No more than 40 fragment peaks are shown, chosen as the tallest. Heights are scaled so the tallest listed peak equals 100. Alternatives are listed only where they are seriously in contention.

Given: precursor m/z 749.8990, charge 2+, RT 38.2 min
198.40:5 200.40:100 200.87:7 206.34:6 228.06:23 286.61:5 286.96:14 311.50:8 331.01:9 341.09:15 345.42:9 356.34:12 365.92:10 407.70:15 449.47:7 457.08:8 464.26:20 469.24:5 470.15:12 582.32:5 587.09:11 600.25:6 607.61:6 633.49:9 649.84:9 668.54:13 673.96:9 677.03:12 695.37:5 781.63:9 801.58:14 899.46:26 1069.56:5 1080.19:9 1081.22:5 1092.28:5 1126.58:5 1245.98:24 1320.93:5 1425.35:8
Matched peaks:
- 695.37: y6
- 899.46: y8
- 1069.56: y10
- 1126.58: y11
- 649.84: y13(2+)
- 469.24: b6-18
- 582.32: b7-18
Shortlist:
1. SITAGGIGFSYANIK (90%)
Mods: none | Formula: C68H107N17O21 | Monoisotopic mass: 1497.7827 Da | Matched intensity: 12% | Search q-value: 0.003

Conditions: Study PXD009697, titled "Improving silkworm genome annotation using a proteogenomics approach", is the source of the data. Sampled organism(s): Bombyx mori. For digestion, trypsin was used. Instrument of acquisition: LTQ Orbitrap.